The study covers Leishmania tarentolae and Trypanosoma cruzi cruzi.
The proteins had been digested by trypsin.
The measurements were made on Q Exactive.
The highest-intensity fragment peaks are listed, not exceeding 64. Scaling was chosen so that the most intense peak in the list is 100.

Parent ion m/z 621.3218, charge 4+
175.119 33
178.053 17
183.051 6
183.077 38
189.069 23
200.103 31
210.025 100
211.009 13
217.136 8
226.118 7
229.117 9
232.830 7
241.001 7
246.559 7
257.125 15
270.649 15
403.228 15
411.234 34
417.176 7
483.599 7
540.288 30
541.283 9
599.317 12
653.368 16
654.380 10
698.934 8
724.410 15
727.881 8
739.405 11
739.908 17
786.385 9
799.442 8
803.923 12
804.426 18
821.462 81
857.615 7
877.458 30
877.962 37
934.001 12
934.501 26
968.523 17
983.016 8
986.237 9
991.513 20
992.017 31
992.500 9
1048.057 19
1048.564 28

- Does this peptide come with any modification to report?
  Modifications to report: none.

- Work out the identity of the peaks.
  175.119 (y1); 183.077 (b2-NH3); 189.069 (internal GM); 200.103 (b2); 226.118 (internal QP); 229.117 (internal LD); 257.125 (b3); 270.649 (y4++); 403.228 (y3); 411.234 (y7++); 540.288 (y4); 653.368 (y5); 724.410 (y6); 739.405 (y12++); 739.908 (y12++ M+1); 803.923 (y13++); 804.426 (y13++ M+1); 821.462 (y7); 877.458 (y14++); 877.962 (y14++ M+1); 934.001 (y15++); 934.501 (y15++ M+1); 968.523 (y8); 991.513 (y16++); 992.017 (y16++ M+1); 1048.057 (y17++); 1048.564 (y17++ M+1)

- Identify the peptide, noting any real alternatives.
  AQGMLDLFERQPQFPAIHIDR
Estimated confidence: secure

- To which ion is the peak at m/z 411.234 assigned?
  m/z 411.234 represents y7++, namely the last 7 residues (PAIHIDR), charge 2+.